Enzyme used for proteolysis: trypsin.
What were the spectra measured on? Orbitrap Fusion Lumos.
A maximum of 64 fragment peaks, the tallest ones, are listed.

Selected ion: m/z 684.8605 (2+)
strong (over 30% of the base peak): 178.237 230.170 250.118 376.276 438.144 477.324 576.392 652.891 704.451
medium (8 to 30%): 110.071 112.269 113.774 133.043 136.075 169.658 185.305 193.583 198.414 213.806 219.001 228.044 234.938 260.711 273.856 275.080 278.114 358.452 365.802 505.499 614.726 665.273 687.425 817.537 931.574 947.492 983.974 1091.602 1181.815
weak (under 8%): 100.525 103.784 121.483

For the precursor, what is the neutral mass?
Take the m/z, subtract 1.00728, multiply what remains by 2, and you get 1367.706 Da.

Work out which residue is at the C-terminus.
K, that is, lysine.

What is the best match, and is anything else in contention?
NYC[+57.0215]NIQVTK[+229.1629] (confident)

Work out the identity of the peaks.
- 133.043: immonium C(cam)
- 136.075: immonium Y
- 230.170: cleaved tag
- 250.118: a_2
- 275.080: int C[+57.0215]N
- 278.114: b_2
- 376.276: y_1
- 438.144: b_3
- 477.324: y_2
- 576.392: y_3
- 665.273: b_5
- 687.425: y_4-NH3
- 704.451: y_4
- 817.537: y_5
- 931.574: y_6
- 1091.602: y_7